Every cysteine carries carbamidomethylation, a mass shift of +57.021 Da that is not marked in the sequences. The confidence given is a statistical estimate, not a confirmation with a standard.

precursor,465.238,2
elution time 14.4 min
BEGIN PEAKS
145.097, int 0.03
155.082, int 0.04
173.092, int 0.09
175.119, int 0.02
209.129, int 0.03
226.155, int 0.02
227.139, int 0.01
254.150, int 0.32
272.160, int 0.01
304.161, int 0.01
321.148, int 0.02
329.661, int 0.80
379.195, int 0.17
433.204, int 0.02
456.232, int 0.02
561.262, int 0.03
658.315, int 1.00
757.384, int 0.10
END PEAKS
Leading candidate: ATVPQEER - high
Formula: C38H64N12O15
Calculated mass: 928.4614 Da
Intensity explained: 98%
Bonds covered: 6 of 7
Residues whose order the peaks leave open: A1-T2
Peak assignments: 145.097 is a2; 155.082 is b2-18; 173.092 is b2; 175.119 is y1; 254.150 is b3-18; 272.160 is b3; 304.161 is y2; 321.148 is y5-17^2; 329.661 is y5^2; 379.195 is y6^2; 433.204 is y3; 456.232 is parent-18^2; 561.262 is y4; 658.315 is y5; 757.384 is y6

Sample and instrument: These are HCD spectra. No biological sample was used; the peptides were synthesised.